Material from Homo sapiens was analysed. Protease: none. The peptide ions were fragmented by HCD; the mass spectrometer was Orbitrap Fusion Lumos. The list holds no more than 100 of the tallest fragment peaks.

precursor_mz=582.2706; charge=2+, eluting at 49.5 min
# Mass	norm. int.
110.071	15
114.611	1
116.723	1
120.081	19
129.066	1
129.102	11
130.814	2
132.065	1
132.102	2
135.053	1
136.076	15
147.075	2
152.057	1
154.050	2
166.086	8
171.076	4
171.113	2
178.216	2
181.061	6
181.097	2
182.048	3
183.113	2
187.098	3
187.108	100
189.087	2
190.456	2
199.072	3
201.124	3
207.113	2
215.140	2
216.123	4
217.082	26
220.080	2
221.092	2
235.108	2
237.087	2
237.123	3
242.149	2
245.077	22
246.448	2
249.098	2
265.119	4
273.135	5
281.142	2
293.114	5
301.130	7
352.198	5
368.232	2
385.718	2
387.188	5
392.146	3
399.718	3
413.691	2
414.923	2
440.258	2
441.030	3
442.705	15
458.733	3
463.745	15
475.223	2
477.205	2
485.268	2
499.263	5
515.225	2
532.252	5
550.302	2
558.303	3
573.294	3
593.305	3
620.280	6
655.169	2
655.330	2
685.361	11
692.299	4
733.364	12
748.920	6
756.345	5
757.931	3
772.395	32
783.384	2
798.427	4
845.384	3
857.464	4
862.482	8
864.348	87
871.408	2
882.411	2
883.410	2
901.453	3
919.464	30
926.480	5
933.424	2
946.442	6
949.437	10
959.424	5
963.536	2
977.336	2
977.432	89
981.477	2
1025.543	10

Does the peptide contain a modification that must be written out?
No, there is none to report.

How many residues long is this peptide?
Length: 11 residues.

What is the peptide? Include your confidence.
* DEFSGRGDLPA - 99%

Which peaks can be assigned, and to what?
187.108 (y2); 685.361 (y7); 772.395 (y8); 919.464 (y9); 245.077 (b2); 392.146 (b3); 692.299 (b6); 864.348 (b8); 977.432 (b9); 901.453 (y9-H2O); 959.424 (b9-H2O); 217.082 (a2); 949.437 (a9); 207.113 (int FS-CO); 235.108 (int FS); 120.081 (immonium F)
Likely interfering peptide: HYLREVQAF (2+, m/z 581.80): 166.086 (y1); 237.123 (y2); 301.130 (b2); 798.427 (b6); 862.482 (y7); 926.480 (b7); 1025.543 (y8)